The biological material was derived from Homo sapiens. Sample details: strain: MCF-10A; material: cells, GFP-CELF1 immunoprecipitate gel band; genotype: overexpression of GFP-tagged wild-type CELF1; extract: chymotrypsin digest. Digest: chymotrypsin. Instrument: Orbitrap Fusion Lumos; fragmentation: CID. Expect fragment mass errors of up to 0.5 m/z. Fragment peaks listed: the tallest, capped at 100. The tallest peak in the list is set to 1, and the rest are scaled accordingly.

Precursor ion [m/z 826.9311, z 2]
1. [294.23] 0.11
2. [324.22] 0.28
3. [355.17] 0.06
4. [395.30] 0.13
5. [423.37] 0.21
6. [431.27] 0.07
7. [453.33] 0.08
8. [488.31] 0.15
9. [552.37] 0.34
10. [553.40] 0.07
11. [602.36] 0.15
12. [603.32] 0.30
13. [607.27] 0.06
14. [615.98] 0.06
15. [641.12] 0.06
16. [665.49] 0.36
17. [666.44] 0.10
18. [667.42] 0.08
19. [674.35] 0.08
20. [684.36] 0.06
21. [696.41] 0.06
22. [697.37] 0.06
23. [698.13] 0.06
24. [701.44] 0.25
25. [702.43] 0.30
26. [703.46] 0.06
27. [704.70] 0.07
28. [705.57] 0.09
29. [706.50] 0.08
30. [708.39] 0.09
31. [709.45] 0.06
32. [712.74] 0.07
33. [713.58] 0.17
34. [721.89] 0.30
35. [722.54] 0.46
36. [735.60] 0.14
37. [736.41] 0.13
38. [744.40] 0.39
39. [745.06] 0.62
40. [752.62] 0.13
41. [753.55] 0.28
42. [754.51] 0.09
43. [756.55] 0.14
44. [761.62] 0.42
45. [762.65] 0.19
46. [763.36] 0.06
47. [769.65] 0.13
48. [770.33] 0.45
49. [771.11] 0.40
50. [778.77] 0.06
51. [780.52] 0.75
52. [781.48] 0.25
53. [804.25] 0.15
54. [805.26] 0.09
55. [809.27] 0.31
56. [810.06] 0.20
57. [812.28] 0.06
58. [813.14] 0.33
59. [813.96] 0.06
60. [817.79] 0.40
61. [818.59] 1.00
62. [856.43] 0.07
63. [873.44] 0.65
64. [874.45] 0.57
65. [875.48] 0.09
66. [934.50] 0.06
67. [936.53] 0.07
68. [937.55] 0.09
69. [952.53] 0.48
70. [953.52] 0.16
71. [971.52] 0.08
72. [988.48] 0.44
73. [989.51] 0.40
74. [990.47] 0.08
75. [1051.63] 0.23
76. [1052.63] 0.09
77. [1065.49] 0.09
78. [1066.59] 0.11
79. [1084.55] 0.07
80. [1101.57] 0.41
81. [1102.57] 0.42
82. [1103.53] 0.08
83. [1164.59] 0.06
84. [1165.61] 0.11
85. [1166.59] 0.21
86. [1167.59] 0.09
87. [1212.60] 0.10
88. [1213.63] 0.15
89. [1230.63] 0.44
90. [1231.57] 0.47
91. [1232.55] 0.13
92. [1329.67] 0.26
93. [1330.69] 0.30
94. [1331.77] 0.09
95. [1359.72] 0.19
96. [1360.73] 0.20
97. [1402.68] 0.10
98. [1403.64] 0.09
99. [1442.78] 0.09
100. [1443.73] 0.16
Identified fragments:
* 294.23 = y2 +KF
* 431.27 = y3 +H
* 488.31 = y4 +G
* 602.36 = y5 +N
* 701.44 = y6 +V
* 873.44 = y8 +GD
* 988.48 = y9 +D
* 1101.57 = y10 +L
* 1230.63 = y11 +E
* 615.98 = y11^2+
* 1329.67 = y12 +V
* 1442.78 = y13 +L
* 721.89 = y13^2+
* 324.22 = b3 +PIL
* 423.37 = b4 +V
* 552.37 = b5 +E
* 665.49 = b6 +L
* 780.52 = b7 +D
* 952.53 = b9 +GD
* 1051.63 = b10 +V
* 1165.61 = b11 +N
* 1359.72 = b13 +GH
* 744.40 = b14^2+ +K
* 684.36 = y6-NH3
* 856.43 = y8-NH3
* 1084.55 = y10-NH3
* 1212.60 = y11-H2O
* 934.50 = b9-H2O
* 395.30 = a4
* 817.79 = precursor-H2O^2+
* 553.40 = b5 isotope
* 666.44 = b6 isotope
* 781.48 = b7 isotope
* 953.52 = b9 isotope
* 1052.63 = b10 isotope
* 1360.73 = b13 isotope
First choice: PILVELDGDVNGHKF
ID confidence: almost certain
Modified residues: none
Molecular formula: C75H117N19O23
Precursor mass error: -5.6 ppm
Backbone bonds with an ion: 12 of 14
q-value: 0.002
From protein: Green fluorescent protein (GFP, P42212)
Protein's organism: Aequorea victoria
Precursor neutral mass: 1651.848 Da
Order not shown by the fragments: P1-I2, G8-D9